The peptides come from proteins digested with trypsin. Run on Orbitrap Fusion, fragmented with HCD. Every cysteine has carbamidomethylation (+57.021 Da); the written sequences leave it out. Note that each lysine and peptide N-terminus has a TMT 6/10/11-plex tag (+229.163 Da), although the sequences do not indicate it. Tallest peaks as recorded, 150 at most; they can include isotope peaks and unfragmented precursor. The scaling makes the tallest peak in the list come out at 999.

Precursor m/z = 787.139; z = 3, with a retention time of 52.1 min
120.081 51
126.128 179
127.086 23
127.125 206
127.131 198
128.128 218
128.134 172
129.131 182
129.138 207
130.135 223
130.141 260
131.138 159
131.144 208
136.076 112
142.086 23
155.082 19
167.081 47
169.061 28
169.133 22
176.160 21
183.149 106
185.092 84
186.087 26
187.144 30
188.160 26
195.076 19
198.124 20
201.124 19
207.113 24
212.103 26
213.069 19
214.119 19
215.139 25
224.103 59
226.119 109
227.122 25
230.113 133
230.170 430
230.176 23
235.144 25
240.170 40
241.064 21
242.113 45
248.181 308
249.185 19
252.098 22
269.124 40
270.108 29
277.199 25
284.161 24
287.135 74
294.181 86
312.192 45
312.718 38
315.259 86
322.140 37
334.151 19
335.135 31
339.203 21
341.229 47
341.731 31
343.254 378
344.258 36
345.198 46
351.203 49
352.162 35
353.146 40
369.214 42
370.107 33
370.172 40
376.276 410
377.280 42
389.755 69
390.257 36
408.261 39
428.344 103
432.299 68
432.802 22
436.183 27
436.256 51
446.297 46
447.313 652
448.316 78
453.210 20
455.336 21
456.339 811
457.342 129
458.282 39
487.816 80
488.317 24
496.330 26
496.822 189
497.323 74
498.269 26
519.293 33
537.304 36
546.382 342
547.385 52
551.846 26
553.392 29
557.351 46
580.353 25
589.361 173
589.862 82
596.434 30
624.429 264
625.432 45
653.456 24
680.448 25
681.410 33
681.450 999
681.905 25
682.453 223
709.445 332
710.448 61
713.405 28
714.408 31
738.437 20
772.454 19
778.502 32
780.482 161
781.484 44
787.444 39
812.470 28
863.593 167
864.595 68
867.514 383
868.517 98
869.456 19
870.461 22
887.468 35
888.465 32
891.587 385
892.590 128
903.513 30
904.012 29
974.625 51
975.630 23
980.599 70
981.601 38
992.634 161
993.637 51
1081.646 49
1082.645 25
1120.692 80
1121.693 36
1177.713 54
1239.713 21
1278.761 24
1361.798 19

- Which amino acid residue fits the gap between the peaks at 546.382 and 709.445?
  The separation is 163.063, consistent with tyrosine (Y) at residue mass 163.063.

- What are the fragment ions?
  681.450,b5
456.339,b2
447.313,y2
230.170,intact tag
376.276,y1
891.587,b7
867.514,y6
343.254,b1
546.382,y3
709.445,y4
624.429,b4
130.141,tag reporter
682.453,b5+i
130.135,tag reporter
128.128,tag reporter
131.144,tag reporter
129.138,tag reporter
127.125,tag reporter
127.131,tag reporter
129.131,tag reporter
126.128,tag reporter
128.134,tag reporter
863.593,a7
780.482,y5
992.634,b8
131.138,tag reporter
230.113,int. TQ
457.342,b2+i
892.590,b7+i
136.076,imm(Y)
226.119,int. PAG
428.344,a2
868.517,y6+i
315.259,a1
294.181,int. PIT-H2O
1120.692,b9
448.316,y2+i
287.135,int. TQG
980.599,y7
864.595,a7+i
710.448,y4+i
1177.713,b10
547.385,y3+i
436.256,int. PAGPI
993.637,b8+i
974.625,b8-H2O
1081.646,y8
625.432,b4+i
312.192,int. PIT
781.484,y5+i
377.280,y1+i
369.214,int. GPIT
269.124,int. TQG-H2O
981.601,y7+i
322.140,int. SAY
344.258,b1+i
1121.693,b9+i
537.304,int. PAGPIT
778.502,b6
596.434,a4
187.144,int. IT-CO
553.392,b3
186.087,int. QG
212.103,int. TQ-H2O
1082.645,y8+i
215.139,int. IT
227.122,int. PAG+i
1278.761,b11
653.456,a5
127.086,int. GP-CO
975.630,b8-H2O+i
1239.713,y10
339.203,int. IPAG
201.124,int. IS
1361.798,b12-H2O
155.082,int. GP

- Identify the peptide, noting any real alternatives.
  LIPAGPITQGTTISAYVAK
Confidence: 0.99
Competing matches: none in contention

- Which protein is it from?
  cAMP and cAMP-inhibited cGMP 3',5'-cyclic phosphodiesterase 10A (Pde10a, Q9QYJ6), residues 149 to 167.

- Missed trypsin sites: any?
  Zero missed sites.

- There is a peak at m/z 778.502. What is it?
  m/z 778.502: b6, the first 6 residues (LIPAGP), charge 1+.